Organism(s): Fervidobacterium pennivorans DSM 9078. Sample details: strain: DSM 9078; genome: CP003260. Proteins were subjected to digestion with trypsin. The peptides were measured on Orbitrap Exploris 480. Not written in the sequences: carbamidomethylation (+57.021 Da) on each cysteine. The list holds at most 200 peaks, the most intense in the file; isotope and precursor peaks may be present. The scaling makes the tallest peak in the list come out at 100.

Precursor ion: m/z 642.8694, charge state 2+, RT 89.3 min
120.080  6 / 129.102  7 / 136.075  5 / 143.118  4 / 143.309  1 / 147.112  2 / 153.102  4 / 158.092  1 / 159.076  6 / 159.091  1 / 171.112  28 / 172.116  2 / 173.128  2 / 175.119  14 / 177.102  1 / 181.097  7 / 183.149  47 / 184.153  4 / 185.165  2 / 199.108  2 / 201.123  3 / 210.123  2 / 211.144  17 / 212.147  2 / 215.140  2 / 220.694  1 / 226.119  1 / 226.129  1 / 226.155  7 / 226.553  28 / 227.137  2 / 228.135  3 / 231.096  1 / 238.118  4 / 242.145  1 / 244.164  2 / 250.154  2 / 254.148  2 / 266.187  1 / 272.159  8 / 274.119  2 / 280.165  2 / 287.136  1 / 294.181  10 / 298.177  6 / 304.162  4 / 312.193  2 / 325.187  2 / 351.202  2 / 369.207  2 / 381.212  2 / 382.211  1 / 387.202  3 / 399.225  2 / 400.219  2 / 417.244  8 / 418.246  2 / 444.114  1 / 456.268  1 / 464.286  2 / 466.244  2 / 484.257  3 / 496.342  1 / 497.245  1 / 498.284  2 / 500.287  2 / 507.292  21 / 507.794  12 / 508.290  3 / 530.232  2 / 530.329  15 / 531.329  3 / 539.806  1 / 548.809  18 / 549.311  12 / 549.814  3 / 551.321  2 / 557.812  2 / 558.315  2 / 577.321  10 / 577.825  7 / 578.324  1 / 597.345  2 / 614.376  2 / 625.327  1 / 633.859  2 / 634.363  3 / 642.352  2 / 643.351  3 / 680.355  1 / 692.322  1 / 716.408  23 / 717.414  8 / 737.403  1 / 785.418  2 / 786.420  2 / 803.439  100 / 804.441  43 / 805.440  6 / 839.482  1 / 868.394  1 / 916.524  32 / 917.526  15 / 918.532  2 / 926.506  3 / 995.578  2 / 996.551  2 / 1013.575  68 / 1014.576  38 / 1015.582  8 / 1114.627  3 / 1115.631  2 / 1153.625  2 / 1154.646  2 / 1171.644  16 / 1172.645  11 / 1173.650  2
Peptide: IGTPISWIIER
ID confidence: 99%
Elemental formula: C60H97N15O16
Precursor error: +0.4 ppm
Explained intensity: 85%
Cleavages seen: 10 of 10
Taxon: Fervidobacterium pennivorans
Observed mass: 1283.724 Da
Residues whose order the peaks leave open: none
What each peak is: 803.439 is y6+; 1013.575 is y8+; 183.149 is internal-PI-CO; 804.441 is y6+ isotope; 1014.576 is y8+ isotope; 916.524 is y7+; 171.112 is b2+; 716.408 is y5+; 507.292 is y8++; 548.809 is y9-H2O++; 211.144 is internal-PI; 1171.644 is y10+; 530.329 is y4+; 917.526 is y7+ isotope; 175.119 is y1+; 549.311 is y9-H2O++ isotope; 507.794 is y8++ isotope; 1172.645 is y10+ isotope; 577.321 is y10-H2O++; 294.181 is internal-TPI-H2O; 417.244 is y3+; 1015.582 is y8+ 2nd isotope; 717.414 is y5+ isotope; 272.159 is b3+; 577.825 is y10-H2O++ isotope; 181.097 is internal-TP-H2O; 298.177 is internal-PIS; 159.076 is internal-GT; 805.440 is y6+ 2nd isotope; 153.102 is b2-H2O+; 184.153 is internal-PI-CO isotope; 304.162 is y2+; 143.118 is a2+; 387.202 is internal-ISW; 201.123 is internal-IS; 531.329 is y4+ isotope; 1114.627 is y9+; 484.257 is internal-PISW; 549.814 is y9-H2O++ 2nd isotope; 1173.650 is y10+ 2nd isotope; 199.108 is internal-TP; 1153.625 is y10-H2O+; 498.284 is y8-H2O++; 212.147 is internal-PI isotope; 557.812 is y9++; 173.128 is internal-IS-CO; 399.225 is internal-TPIS; 918.532 is y7+ 2nd isotope; 500.287 is internal-ISWI; 400.219 is y3-NH3+; 351.202 is b4-H2O+; 558.315 is y9++ isotope; 280.165 is internal-PIS-H2O; 254.148 is b3-H2O+; 274.119 is internal-SW; 418.246 is y3+ isotope; 312.193 is internal-TPI; 244.164 is a3+; 786.420 is y6-NH3+; 551.321 is b6-H2O+; 172.116 is b2+ isotope; 464.286 is b5-H2O+; 633.859 is p-H2O++; 1115.631 is y9+ isotope; 996.551 is y8-NH3+; 737.403 is b7-H2O+; 578.324 is y10-H2O++ 2nd isotope; 159.091 is immonium W; 158.092 is y1-NH3+; 287.136 is y2-NH3+